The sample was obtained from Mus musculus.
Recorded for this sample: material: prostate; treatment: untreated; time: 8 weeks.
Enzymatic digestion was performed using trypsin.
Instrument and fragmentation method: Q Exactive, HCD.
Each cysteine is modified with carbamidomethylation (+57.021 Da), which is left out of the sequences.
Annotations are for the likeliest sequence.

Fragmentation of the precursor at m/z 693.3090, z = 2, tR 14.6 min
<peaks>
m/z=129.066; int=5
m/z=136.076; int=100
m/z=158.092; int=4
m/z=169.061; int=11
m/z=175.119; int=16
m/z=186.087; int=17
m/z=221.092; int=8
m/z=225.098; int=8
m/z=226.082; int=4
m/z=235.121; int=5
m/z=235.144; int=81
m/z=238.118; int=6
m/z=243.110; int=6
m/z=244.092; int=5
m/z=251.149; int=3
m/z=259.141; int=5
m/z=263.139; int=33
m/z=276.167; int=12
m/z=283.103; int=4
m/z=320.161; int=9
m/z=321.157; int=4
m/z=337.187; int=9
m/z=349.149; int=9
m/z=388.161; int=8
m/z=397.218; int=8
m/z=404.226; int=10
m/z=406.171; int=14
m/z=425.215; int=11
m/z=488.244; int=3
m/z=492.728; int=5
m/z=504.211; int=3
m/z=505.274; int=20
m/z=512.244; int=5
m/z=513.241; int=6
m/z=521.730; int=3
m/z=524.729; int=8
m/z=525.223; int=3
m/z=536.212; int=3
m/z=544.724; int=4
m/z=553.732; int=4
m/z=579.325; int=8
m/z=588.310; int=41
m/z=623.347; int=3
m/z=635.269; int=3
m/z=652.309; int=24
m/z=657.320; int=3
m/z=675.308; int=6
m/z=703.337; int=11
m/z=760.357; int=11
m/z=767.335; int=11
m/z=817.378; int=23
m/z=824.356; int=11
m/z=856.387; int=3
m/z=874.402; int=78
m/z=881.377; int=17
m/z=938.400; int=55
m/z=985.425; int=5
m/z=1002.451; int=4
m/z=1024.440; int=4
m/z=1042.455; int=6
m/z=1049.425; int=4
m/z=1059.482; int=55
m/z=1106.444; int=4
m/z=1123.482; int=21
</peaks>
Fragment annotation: Imm-Y (136.076); a2 (235.144); y9-CH4SO (874.402); y11-CH4SO (1059.482); y9 (938.400); y5-CH4SO (588.310); b2 (263.139); y5 (652.309); y8-CH4SO (817.378); y11 (1123.482); y4 (505.274); y8 (881.377); internal GQ (186.087); y1 (175.119); internal YGQG (406.171); y2 (276.167); y7-CH4SO (760.357); y7 (824.356); y6 (767.335); y6-CH4SO (703.337); y3 (404.226); internal YGQ (349.149); b3 (320.161); internal YG (221.092); y10-H2O²⁺ (524.729); internal GQG (243.110); y2-NH3 (259.141); y11-NH3²⁺ (553.732); y1-NH3 (158.092); y11-NH3 (1106.444); y10-NH3 (1049.425); y4-NH3 (488.244); y10-NH3²⁺ (525.223)
Potential peptides: {"VYGQGGGDM(ox)TQTR": "99%"}
Mods: oxidation on M9; Molecular formula: C55H88N18O22S; Calculated mass: 1384.6041 Da; Error: -0.5 ppm; Bond coverage: 11 of 12; Precursor neutral mass: 1384.603 Da; Residues the ladder does not order: V1-Y2